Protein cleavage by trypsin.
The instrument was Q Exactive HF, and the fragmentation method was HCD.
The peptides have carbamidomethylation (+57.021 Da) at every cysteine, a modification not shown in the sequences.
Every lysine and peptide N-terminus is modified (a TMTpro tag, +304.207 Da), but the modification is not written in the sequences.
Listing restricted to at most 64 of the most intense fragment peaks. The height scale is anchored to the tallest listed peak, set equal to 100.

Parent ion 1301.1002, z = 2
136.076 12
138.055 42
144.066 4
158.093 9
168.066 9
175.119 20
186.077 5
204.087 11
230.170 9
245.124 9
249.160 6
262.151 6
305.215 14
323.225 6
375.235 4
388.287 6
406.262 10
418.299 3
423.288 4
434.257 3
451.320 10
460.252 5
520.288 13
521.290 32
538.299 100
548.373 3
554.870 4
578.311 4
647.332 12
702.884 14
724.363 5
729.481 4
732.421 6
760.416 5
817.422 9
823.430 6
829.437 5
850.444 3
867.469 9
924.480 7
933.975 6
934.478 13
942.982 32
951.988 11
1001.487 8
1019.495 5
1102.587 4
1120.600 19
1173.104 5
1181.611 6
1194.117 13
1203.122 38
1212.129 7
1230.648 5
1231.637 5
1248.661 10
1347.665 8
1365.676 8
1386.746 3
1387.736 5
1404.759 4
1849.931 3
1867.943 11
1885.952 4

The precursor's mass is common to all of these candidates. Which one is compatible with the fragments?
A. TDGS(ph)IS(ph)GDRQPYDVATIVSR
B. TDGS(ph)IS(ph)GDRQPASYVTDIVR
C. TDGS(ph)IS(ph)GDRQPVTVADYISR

C = TDGS(ph)IS(ph)GDRQPVTVADYISR. b and y ions matched to peaks: 9 for A, 8 for B and 14 for C.

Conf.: 0.99
Ion assignments: {"immonium Y": 136.08, "y1-NH3": 158.09, "y1": 175.12, "y2-NH3": 245.12, "y2": 262.15, "intact tag": 305.22, "y3": 375.24, "b1": 406.26, "y4-H2O": 520.29, "b2": 521.29, "y4": 538.30, "b3": 578.31, "b4-H3PO4": 647.33, "y12 2+": 702.88, "y6": 724.36, "b5-H3PO4": 760.42, "y7": 823.43, "y8": 924.48, "y10-H2O": 1102.59, "y10": 1120.60, "y11-H2O": 1230.65, "y11-NH3": 1231.64, "y11": 1248.66, "y12-H2O": 1386.75, "y12-NH3": 1387.74, "y12": 1404.76}